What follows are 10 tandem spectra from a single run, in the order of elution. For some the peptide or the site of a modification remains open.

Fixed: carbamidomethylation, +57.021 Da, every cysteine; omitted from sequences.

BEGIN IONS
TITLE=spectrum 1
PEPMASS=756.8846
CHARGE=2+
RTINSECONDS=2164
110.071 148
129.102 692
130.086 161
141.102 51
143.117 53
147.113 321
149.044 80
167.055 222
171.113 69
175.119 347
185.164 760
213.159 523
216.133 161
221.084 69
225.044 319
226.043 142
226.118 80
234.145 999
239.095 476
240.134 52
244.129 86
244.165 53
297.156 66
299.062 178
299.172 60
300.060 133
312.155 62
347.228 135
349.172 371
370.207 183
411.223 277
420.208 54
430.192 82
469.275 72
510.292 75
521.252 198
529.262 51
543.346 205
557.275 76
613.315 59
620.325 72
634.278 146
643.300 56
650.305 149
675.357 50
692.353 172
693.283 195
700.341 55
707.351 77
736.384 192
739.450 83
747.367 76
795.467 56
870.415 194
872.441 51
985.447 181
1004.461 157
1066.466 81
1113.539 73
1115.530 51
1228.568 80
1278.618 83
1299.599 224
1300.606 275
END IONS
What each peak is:
129.102 y1-H2O
130.086 y1-NH3
147.113 y1
216.133 y2-H2O
234.145 y2
240.134 b3-NH3
347.228 y3
707.351 y6
747.367 prec-H2O(2+)
870.415 y7
1278.618 b12
Ranked matches:
1. KAGAQSVYACELSK as its M+1 isotope (likely)

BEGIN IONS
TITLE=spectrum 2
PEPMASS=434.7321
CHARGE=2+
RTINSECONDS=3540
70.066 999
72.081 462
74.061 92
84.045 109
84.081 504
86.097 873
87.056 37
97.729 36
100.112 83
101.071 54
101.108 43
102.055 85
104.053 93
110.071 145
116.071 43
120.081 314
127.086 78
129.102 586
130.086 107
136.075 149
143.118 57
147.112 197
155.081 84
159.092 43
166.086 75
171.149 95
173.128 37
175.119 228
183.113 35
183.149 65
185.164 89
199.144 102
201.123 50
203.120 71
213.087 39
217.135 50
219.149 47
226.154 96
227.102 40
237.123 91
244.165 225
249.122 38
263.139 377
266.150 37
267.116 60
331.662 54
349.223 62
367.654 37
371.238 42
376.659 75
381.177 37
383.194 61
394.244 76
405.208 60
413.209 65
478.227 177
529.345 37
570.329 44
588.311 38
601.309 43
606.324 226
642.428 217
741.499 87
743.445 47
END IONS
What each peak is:
70.066 imm. P
84.081 imm. K-NH3
101.108 a1
120.081 imm. F
166.086 y1
226.154 b2
263.139 y2
266.150 int(PPA)
381.177 int(PAPD)
394.244 b4
478.227 int(PPAPD)
588.311 b6-H2O
606.324 b6
Ranked matches:
1. KPPAPDPF (toss-up)

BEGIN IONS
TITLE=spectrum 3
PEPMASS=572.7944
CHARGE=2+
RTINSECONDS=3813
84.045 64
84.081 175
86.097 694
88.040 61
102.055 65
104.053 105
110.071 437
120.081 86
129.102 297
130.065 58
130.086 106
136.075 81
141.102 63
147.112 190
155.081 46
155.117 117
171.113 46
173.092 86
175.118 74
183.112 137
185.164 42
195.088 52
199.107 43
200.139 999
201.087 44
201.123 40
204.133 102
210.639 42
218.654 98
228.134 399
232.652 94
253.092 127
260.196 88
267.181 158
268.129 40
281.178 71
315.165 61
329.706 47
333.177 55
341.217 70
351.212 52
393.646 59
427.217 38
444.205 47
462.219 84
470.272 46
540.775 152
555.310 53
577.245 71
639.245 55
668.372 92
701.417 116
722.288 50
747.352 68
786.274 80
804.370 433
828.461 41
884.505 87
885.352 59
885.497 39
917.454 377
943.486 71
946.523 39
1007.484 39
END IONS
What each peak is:
84.045 imm. E-H2O
84.081 imm. K-NH3
86.097 imm. L/I
88.040 imm. D
102.055 imm. E
129.102 y1-H2O
130.086 y1-NH3
147.112 y1
171.113 int(IG)
200.139 a2
204.133 y2
228.134 b2
315.165 y3-H2O
333.177 y3
341.217 b3
444.205 y4-H2O
462.219 y4
577.245 y5
747.352 y7
804.370 y8
917.454 y9
Ranked matches:
1. NIIGGLDEEGK (near certain)
PTMs: none; Intensity explained: 56%; Species: Mus musculus; Order not shown by the fragments: N1-I2, G5-L6

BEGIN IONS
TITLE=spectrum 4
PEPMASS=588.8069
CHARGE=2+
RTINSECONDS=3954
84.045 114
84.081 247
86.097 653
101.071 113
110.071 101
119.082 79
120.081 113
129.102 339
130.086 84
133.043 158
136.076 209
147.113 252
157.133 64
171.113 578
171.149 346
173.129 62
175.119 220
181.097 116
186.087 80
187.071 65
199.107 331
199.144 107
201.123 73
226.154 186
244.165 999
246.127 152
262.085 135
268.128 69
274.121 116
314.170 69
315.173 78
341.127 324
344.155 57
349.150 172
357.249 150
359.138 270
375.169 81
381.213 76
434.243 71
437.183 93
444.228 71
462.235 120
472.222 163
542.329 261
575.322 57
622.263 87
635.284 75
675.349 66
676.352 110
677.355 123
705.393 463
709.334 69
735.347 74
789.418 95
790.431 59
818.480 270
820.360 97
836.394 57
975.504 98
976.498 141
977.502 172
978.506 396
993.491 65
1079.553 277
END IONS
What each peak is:
84.045 imm. Q-NH3
84.081 imm. K-NH3
86.097 imm. L/I
101.071 imm. Q
129.102 y1-H2O
130.086 y1-NH3
133.043 imm. C(cam)
136.076 imm. Y
147.113 y1
171.113 a2
181.097 b2-H2O
186.087 int(GQ)
199.107 b2
226.154 y2-H2O
244.165 y2
246.127 int(CL-CO)
262.085 int(TC)
274.121 int(CL)
341.127 b3-H2O
349.150 int(YGQ)
357.249 y3
359.138 b3
375.169 int(TCL)
437.183 int(CLY)
444.228 a4
462.235 int(LYGQ)
472.222 b4
542.329 y5
635.284 b5
705.393 y6
818.480 y7
820.360 b7
978.506 y8
1079.553 y9
Ranked matches:
1. PTCLYGQLPK (near certain)
PTMs: only the fixed ones; Intensity explained: 74%; Order not shown by the fragments: G6-Q7

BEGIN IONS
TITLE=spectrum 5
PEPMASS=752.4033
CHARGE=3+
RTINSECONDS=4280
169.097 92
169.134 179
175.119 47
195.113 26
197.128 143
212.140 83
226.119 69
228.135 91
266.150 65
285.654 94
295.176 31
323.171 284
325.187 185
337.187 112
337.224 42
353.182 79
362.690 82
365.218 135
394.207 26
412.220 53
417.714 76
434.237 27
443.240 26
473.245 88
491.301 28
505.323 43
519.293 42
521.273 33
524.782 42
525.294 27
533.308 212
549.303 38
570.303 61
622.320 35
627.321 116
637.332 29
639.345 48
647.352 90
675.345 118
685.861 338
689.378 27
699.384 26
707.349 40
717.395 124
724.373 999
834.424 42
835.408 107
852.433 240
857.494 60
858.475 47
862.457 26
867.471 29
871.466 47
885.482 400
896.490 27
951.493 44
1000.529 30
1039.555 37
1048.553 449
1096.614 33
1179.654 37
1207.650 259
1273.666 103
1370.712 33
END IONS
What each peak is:
169.097 b2
169.134 int(PV-CO)
175.119 y1
195.113 int(PP)
197.128 int(PV)
226.119 int(PQ)
228.135 int(VQ)
266.150 b3
285.654 y6(2+)
323.171 int(PPQ)
325.187 int(QPV)
337.187 b4
353.182 int(PSPA)
362.690 y8(2+)
365.218 int(PAPV)
394.207 int(APPQ)
417.714 y9-H2O(2+)
434.237 b5
473.245 y5
519.293 int(PPQPV)
524.782 y11(2+)
533.308 b6
549.303 int(PAPVPS)
570.303 y6
627.321 y7
637.332 y13(2+)
647.352 int(PPQPVQ)
685.861 y14(2+)
699.384 b8-H2O
707.349 y8-NH3
717.395 b8
724.373 y8
834.424 y9-H2O
835.408 y9-NH3
852.433 y9
867.471 b10-H2O
885.482 b10
951.493 y10
1048.553 y11
1179.654 a13
1207.650 b13
1273.666 y13
1370.712 y14
Ranked matches:
1. PAPAPVPSPAPPQPVQPGPPGGSR (near certain)
PTMs: none; Intensity explained: 87%; Species: Mus musculus; Order not shown by the fragments: P1-A2, P7-S8, P9-A10, P12-Q13, P20-S23

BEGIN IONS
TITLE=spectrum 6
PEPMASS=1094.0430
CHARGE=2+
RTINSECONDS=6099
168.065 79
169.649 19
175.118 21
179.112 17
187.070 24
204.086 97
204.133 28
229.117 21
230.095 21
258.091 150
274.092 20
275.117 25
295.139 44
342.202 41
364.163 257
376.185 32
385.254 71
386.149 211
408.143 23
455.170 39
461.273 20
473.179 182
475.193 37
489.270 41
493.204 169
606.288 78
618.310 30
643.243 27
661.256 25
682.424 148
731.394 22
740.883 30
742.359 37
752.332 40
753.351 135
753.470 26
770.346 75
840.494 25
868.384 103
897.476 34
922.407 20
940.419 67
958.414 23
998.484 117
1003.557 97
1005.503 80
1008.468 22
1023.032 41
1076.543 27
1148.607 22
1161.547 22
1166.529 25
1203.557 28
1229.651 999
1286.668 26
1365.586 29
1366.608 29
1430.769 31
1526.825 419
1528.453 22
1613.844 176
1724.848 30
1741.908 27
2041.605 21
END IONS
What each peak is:
175.118 y1
230.095 int(PC-CO)
258.091 int(PC)
385.254 y3
386.149 int(PCQ)
473.179 int(SPCQ)
643.243 b6-H2O
661.256 b6
682.424 y6
753.470 y7
840.494 y8
940.419 b9-H2O
958.414 b9
1003.557 y9
1166.529 b11-H2O
1229.651 y11
1526.825 y14
1613.844 y15
1741.908 y16
Ranked matches:
1. TSPCQSPTVPEYSAPSLPIR (near certain)
PTMs: only the fixed ones; Intensity explained: 56%; Species: Mus musculus; Order not shown by the fragments: T1-C4, P7-V9, P10-E11, P15-L17, P18-I19

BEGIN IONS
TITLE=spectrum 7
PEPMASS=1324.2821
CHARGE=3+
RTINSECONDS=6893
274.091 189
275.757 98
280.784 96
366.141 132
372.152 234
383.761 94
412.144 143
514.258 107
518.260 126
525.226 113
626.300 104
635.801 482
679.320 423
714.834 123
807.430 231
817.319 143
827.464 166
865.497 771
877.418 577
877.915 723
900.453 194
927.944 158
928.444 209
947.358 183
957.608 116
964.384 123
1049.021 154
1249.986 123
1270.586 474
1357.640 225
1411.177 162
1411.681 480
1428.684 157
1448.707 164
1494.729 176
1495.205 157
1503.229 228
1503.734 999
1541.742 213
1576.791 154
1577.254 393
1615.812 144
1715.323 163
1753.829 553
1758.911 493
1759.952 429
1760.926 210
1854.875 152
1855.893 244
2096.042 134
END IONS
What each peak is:
372.152 b3
412.144 b4-NH3
518.260 y5
525.226 b5-NH3
635.801 y12(2+)
679.320 y13(2+)
714.834 y14(2+)
817.319 b7
877.418 y17(2+)
877.915 y17(2+) 13C
900.453 y8
927.944 y18(2+)
928.444 y18(2+) 13C
947.358 b8-NH3
964.384 b8
1270.586 y12
1357.640 y13
1411.177 y27(2+)
1411.681 y27(2+) 13C
1428.684 y14
1494.729 y29-NH3(2+)
1503.229 y29(2+)
1503.734 y29(2+) 13C
1541.742 y15
1576.791 y30(2+)
1753.829 y17
1854.875 y18
1855.893 y18 13C
2096.042 y20
Ranked matches:
1. NQEGLCDFPSPENSQGILQTPDIASPSADRPEGEGQK as its M+2 isotope (toss-up)
2. NQEGLCDFPSPEN(deam)SQGILQTPDIASPSADRPEGEGQK as its M+1 isotope (long shot)
3. NQEGLCDFPSPENSQGILQ(deam)TPDIASPSADRPEGEGQK as its M+1 isotope (long shot)
Species: Mus musculus

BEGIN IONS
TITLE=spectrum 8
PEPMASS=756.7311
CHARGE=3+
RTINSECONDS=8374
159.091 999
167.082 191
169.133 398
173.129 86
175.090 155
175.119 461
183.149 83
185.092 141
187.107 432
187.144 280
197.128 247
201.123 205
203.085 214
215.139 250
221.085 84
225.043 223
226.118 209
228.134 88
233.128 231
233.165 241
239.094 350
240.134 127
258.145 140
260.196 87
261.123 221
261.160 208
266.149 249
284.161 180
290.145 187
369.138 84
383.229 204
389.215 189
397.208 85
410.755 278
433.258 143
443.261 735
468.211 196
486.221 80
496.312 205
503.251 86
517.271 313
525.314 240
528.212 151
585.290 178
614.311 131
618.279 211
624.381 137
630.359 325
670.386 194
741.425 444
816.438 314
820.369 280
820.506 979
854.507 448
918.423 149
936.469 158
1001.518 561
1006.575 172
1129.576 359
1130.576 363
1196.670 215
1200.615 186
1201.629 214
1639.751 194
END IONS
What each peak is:
159.091 imm. W
175.119 y1
266.149 int(PSV-H2O)
284.161 int(PSV)
290.145 y2
369.138 b4-H2O
383.229 int(PSVV)
389.215 y3
468.211 b5-H2O
486.221 b5
496.312 int(PSVVL)
517.271 y4
585.290 b6
630.359 y5
816.438 y6
1001.518 y8
1129.576 y9
1130.576 y9 13C
1200.615 y10
Ranked matches:
1. SDPSVVLLQQAQGQWLQVDR as its M+1 isotope (near certain)
PTMs: none; Intensity explained: 35%; Species: Mus musculus; Order not shown by the fragments: S1-V5, L7-Q10, G13-Q14

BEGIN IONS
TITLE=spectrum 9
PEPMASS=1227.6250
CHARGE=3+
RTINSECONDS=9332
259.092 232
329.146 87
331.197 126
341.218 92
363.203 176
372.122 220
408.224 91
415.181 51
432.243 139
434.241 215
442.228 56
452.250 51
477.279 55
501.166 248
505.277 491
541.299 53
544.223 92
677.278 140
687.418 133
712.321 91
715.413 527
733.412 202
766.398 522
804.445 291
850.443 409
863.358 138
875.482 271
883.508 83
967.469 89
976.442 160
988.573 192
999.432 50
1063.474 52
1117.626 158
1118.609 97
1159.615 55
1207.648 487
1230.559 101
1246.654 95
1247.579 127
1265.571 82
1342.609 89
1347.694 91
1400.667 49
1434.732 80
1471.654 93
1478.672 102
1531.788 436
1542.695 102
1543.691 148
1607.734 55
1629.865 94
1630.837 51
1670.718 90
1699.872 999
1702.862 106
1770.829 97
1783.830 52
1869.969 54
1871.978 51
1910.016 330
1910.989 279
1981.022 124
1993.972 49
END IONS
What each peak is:
259.092 int(EE)
331.197 y3
363.203 int(PPPA)
408.224 int(PPAAA)
415.181 b4
432.243 y4
434.241 int(PPPAA)
505.277 int(PPPAAA)
544.223 int(PSTEE)
677.278 b6
733.412 y7
766.398 y15(2+)
804.445 y8
850.443 y17(2+)
863.358 b7
875.482 y9
976.442 b8
988.573 y10
1063.474 b9
1117.626 y11
1207.648 y25(2+)
1246.654 y12
1265.571 b11
1347.694 y13
1434.732 y14
1531.788 y15
1699.872 y17
1910.016 y19
Ranked matches:
1. GEDLDFWLSTTPPPAAAPIPAPSTEELAASTITSPK as its M+2 isotope (near certain)
PTMs: none; Intensity explained: 63%; Species: Mus musculus; Order not shown by the fragments: G1-L4, D5-F6, P12-A17, P18-I19, P20-A21, S30-I32, S34-K36

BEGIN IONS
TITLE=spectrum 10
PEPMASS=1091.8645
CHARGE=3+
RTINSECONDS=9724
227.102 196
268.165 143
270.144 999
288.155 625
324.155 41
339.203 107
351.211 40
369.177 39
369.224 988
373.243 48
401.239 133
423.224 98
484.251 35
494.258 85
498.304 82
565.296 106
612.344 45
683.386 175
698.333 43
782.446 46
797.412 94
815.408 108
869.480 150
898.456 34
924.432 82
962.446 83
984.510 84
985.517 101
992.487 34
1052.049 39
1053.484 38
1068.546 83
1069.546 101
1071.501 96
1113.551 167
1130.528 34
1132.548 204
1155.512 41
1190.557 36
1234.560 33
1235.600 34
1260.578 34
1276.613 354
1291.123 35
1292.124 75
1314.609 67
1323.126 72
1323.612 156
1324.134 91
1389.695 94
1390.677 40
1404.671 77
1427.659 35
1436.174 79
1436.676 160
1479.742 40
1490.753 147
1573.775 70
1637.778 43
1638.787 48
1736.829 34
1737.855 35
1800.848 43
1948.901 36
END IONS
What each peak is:
227.102 int(PE)
268.165 int(PVA)
270.144 b3-H2O
288.155 b3
324.155 int(PEP)
339.203 int(PVAA)
373.243 a4
401.239 b4
423.224 int(PEPV)
484.251 y9-NH3(2+)
494.258 int(PEPVA)
498.304 y4
565.296 int(PEPVAA)
612.344 y5
683.386 y6
782.446 y7
869.480 y8
984.510 y9
985.517 y9 13C
1113.551 y10
1276.613 y11
1291.123 y23-CH4SO(2+)
1314.609 y23-NH3(2+)
1323.126 y23(2+)
1389.695 y12
1427.659 y25-NH3(2+)
1436.174 y25(2+)
1436.676 y25(2+) 13C
1490.753 y13
1573.775 y14-CH4SO
1637.778 y14
1638.787 y14 13C
1800.848 y15
Ranked matches:
1. SSLLPEPVAATEEFYM(ox)TIYEDSVANHLTK as its M+2 isotope (near certain)
PTMs: oxidation on M16; Intensity explained: 62%; Species: Mus musculus; Order not shown by the fragments: S1-L3, P5-E6, P7-F14, H26-K29

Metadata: The origin of the sample is Mus musculus. Protease for the digest: trypsin. Recorded with HCD fragmentation (instrument: Q Exactive Plus).